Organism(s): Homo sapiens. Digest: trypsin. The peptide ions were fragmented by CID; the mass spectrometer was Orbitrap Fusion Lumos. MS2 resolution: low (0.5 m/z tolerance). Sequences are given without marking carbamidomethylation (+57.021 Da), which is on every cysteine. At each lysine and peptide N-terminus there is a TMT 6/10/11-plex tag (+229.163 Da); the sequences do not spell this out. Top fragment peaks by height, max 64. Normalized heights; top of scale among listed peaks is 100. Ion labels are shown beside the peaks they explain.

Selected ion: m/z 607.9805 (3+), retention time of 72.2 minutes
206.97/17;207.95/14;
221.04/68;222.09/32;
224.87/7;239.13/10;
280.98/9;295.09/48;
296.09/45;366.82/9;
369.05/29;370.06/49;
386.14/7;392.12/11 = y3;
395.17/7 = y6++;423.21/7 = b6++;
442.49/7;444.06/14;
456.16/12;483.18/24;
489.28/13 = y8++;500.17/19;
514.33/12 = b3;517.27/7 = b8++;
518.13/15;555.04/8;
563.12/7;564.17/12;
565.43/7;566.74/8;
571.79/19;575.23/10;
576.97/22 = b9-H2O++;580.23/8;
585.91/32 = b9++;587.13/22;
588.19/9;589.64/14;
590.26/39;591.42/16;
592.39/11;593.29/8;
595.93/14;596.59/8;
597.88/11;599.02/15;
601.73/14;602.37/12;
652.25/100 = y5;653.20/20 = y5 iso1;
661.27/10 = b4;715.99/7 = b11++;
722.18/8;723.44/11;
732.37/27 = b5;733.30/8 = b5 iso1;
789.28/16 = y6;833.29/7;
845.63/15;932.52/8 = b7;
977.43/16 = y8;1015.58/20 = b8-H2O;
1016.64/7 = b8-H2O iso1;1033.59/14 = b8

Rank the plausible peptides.
GQVFALSTHPYGCR
Chance of being right: 0.99
Alternative assignments: none